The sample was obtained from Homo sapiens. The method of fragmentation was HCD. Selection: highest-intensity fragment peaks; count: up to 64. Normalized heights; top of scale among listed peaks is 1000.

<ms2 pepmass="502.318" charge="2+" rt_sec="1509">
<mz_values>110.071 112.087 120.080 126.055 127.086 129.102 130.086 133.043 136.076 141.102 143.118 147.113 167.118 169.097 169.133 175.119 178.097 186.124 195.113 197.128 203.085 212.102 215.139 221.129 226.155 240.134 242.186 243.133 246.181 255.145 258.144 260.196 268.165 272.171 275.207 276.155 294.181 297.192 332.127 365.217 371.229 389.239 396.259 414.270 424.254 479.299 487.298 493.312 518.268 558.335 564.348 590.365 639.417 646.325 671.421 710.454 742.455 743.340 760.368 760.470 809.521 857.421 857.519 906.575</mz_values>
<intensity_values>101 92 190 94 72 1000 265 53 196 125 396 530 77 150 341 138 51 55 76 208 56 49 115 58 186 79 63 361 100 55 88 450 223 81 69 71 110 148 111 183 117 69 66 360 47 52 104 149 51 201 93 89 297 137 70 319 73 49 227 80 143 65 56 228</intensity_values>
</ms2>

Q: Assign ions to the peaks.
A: y1-H2O 129.102, y1-NH3 130.086, y1 147.113, a2 167.118, b2 195.113, y2 246.181, internal PVA 268.165, b3 294.181, internal APK 297.192, b4 365.217, y4-H2O 396.259, y4 414.270, parent-H2O 2+ 493.312, b6 590.365, y6 639.417, y7 710.454, y8 809.521, b9 857.519, y9 906.575

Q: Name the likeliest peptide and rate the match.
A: PPVAPKPAVK
Assignment confidence: very high

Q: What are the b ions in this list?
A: b2, b3, b4, b6 and b9.

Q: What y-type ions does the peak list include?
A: y1, y2, y4, y6, y7, y8 and y9.

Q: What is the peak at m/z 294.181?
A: The peak at m/z 294.181 is b3: the first 3 residues (PPV), charge 1+.

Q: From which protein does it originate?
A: Synaptopodin-2 (SYNPO2, Q9UMS6), residues 757 to 766.